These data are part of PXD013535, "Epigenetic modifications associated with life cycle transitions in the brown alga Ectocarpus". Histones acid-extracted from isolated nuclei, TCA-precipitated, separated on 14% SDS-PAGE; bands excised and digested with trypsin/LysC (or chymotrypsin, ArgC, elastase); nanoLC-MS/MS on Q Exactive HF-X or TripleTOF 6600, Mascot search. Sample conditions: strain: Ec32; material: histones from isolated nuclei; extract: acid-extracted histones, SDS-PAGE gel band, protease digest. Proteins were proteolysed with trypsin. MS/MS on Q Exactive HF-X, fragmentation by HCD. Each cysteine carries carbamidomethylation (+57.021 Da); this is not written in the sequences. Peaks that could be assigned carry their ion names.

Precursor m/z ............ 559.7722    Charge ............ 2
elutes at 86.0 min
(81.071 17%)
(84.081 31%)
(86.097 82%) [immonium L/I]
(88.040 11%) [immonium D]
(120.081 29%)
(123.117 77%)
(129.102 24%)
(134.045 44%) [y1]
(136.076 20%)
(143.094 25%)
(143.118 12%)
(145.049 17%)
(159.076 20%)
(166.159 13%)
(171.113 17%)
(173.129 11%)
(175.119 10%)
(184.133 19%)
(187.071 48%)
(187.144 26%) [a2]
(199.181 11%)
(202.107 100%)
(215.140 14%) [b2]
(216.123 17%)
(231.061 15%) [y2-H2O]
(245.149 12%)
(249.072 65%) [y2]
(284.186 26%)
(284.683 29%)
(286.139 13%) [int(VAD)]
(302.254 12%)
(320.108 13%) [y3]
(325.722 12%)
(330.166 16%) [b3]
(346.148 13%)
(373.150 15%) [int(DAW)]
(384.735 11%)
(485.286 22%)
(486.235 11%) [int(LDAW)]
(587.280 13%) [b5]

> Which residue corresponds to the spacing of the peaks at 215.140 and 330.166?
The gap equals 115.026 and corresponds to aspartate (D), which has a residue mass of 115.027.

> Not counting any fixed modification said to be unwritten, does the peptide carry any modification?
Yes. On the peptide: deamidation on N10.

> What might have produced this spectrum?
TLDAWIVADN(deam)
Match probability: 99%